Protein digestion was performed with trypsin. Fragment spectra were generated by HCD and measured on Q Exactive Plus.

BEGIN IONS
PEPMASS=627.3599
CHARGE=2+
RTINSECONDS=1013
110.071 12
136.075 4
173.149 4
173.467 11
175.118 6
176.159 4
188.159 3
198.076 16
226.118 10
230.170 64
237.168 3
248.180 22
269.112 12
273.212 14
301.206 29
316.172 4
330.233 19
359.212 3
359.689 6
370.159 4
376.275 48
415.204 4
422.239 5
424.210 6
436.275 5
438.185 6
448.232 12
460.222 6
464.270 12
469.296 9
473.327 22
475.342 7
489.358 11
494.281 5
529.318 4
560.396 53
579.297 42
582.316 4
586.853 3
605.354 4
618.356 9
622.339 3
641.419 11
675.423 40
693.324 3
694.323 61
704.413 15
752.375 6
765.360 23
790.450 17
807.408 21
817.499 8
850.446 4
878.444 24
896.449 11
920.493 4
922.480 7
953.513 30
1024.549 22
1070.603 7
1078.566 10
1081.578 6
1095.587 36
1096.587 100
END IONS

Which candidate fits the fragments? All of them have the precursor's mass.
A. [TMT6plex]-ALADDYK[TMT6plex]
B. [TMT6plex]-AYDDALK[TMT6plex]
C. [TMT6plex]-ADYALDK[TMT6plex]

B fits best.

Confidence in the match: near certain, 99%
Ions assigned: imm Y at 136.08, intact tag at 230.17, a1 at 273.21, b1 at 301.21, y1 at 376.28, a2 at 436.28, b2 at 464.27, y2 at 489.36, y3 at 560.40, b3 at 579.30, precursor-H2O++ at 618.36, y4 at 675.42, b4 at 694.32, b5 at 765.36, y5 at 790.45, a6 at 850.45, b6 at 878.44, y6 at 953.51